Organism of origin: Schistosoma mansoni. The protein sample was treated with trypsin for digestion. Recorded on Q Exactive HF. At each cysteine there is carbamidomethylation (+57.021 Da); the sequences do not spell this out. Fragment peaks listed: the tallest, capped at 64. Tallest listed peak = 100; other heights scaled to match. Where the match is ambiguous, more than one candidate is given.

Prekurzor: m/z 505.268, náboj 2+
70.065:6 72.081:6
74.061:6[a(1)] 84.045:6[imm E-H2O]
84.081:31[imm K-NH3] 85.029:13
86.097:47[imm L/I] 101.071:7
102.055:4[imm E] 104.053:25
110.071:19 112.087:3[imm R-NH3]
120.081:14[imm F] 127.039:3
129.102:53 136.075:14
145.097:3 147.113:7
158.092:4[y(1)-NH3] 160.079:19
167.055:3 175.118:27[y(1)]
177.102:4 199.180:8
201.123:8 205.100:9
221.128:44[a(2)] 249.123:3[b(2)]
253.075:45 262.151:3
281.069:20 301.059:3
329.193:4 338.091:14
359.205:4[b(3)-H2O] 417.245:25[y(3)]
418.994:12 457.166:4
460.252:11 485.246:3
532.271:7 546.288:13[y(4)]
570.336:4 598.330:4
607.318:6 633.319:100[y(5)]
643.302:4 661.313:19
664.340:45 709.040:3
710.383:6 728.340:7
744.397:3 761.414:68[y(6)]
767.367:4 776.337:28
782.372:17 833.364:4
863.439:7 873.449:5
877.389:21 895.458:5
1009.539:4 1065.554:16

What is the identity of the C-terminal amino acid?
It is arginine (R).

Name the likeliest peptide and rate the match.
#1 TFKSELER (prob. 0.99)
Further peaks fit a co-eluting peptide: MTDEDLER (2+, m/z 504.72): 532.27: y(4); 661.31: y(5); 776.34: y(6); 877.39: y(7)